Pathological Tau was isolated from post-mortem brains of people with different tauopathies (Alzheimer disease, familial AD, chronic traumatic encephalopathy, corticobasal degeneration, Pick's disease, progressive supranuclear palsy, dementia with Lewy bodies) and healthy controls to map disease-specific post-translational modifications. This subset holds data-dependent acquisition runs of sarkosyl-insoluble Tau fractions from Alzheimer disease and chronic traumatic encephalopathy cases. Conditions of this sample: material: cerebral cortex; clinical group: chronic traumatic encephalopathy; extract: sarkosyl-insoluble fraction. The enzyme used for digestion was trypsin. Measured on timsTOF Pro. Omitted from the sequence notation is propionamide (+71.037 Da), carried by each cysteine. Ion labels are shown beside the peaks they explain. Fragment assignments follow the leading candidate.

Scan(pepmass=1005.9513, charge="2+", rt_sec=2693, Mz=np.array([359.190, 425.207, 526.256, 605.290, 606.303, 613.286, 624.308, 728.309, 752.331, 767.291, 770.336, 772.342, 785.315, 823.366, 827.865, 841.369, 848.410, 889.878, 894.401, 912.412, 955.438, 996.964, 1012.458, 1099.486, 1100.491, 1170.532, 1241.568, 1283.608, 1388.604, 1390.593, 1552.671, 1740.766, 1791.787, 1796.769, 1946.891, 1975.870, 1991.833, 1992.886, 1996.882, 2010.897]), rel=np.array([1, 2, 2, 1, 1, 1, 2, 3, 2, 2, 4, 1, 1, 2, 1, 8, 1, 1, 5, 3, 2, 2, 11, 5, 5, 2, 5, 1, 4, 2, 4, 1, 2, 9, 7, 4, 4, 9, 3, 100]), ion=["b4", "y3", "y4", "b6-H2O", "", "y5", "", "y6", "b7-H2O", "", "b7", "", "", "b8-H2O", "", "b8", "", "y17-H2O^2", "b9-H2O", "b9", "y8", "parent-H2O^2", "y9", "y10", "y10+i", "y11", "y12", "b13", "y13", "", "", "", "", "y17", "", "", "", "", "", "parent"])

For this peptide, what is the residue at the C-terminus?
Lysine (K).

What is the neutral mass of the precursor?
2009.888 Da, where the mass equals 2 times (m/z − 1.00728).

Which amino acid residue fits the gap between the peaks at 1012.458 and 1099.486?
The step is 87.028; serine (S) has residue mass 87.032 and matches it.

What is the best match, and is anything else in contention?
1) TIGSTYM[+15.9949]AASGLNDSTYDK (confident)